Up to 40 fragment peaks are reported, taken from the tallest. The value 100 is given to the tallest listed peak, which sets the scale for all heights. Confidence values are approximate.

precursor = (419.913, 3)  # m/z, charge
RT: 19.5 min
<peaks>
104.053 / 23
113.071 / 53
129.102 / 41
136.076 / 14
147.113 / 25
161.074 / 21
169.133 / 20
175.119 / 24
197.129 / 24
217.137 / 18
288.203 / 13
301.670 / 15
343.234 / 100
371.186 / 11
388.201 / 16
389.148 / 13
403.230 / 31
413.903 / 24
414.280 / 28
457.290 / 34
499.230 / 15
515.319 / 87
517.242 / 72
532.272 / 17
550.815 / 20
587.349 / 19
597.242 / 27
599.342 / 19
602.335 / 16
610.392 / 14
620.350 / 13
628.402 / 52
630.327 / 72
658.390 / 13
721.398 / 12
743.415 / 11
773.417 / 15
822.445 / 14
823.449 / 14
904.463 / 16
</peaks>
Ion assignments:
147.113	y(1) +K
343.234	y(3) +PV
515.319	y(5) +TA
628.402	y(6) +L
388.201	b(3) +KMQ
517.242	b(4) +E
630.327	b(5) +I
743.415	b(6) +L
129.102	y(1)-H2O
610.392	y(6)-H2O
499.230	b(4)-H2O
602.335	a(5)
169.133	PV-CO internal
197.129	PV internal
389.148	MQE internal
104.053	Imm-M
Leading candidate: KMQEILTAPVK - near certain
Modifications: none | Chemical formula: C56H100N14O16S | Theoretical neutral mass: 1256.7162 Da | Matched intensity: 55% | From protein: Phenylalanine--tRNA ligase beta subunit (pheT, B2UP38) | Residues: 727-737 | Species: Akkermansia muciniphila | Precursor neutral mass: 1256.717 Da | Stretches of unproven order: K1-Q3, T7-A8, P9-V10
Further peaks fit a co-eluting peptide: GMMLTTYPGRK/3 at m/z 418.88, with y(4) 457.290, y(5) 620.350, y(6) 721.398, y(7) 822.445

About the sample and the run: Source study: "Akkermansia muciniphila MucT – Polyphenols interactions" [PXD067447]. The sample was obtained from Akkermansia muciniphila ATCC BAA-835. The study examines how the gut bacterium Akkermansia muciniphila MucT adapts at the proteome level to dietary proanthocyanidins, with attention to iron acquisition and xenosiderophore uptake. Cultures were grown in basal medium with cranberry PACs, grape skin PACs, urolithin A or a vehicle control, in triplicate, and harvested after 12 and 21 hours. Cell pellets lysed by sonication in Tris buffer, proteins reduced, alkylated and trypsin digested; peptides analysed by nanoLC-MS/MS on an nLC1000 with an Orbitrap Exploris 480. Sample details: strain: MucT (ATCC BAA-835); material: cells; medium: basal medium; treatment: vehicle control; time: 12 h. The protease used was trypsin. Setup: Orbitrap Exploris 480, HCD.